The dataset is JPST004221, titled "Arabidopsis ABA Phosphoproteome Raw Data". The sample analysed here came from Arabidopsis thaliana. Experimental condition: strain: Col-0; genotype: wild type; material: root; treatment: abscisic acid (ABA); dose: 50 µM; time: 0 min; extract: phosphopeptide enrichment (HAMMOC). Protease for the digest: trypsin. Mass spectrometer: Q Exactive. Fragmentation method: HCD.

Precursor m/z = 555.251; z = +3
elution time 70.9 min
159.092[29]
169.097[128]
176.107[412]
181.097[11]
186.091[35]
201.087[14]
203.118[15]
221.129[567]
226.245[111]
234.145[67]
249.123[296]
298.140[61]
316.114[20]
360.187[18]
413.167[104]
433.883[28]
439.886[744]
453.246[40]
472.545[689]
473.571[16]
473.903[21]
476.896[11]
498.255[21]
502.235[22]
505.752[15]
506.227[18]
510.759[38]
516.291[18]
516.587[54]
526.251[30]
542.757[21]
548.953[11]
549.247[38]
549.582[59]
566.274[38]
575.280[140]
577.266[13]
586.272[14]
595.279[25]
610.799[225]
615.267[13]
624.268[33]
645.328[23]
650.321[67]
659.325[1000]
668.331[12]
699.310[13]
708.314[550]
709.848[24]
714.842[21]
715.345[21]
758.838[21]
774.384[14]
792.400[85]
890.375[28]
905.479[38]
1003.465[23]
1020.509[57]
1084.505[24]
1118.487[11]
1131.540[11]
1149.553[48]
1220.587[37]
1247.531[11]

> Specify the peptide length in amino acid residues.
The peptide is 14 residues long.

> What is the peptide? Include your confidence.
FTPAEDIFERGS(+79.97)SK
Estimated confidence: high
Next best: FTPAEDIFERGSS(+79.97)K (very low)
Positional isomers that this scan does not fully resolve.

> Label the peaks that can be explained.
PA internal (169.097), AE internal (201.087), a2 (221.129), y2 (234.145), b2 (249.123), PAE internal (298.140), AED internal (316.114), y4-H3PO4 (360.187), PAED internal (413.167), y8-H3PO4++ (453.246), y12+++ (472.545), y8++ (502.235), y13+++ (506.227), y9-H3PO4++ (510.759), y5-H3PO4 (516.291), PAEDI internal (526.251), p-H2O+++ (549.247), p-H2O+++ M+1 (549.582), y10-H3PO4++ (575.280), b10-NH3++ (595.279), y11-H3PO4++ (610.799), y10-H2O++ (615.267), y10++ (624.268), y6-H3PO4 (645.328), y12-H3PO4++ (659.325), y12-H2O++ (699.310), y12++ (708.314), y13-H3PO4++ (709.848), y13++ (758.838), y7-H3PO4 (792.400), y7 (890.375), y8-H3PO4 (905.479), y8 (1003.465), y9-H3PO4 (1020.509), y9 (1118.487), y10-H3PO4 (1149.553), y11-H3PO4 (1220.587), y10 (1247.531)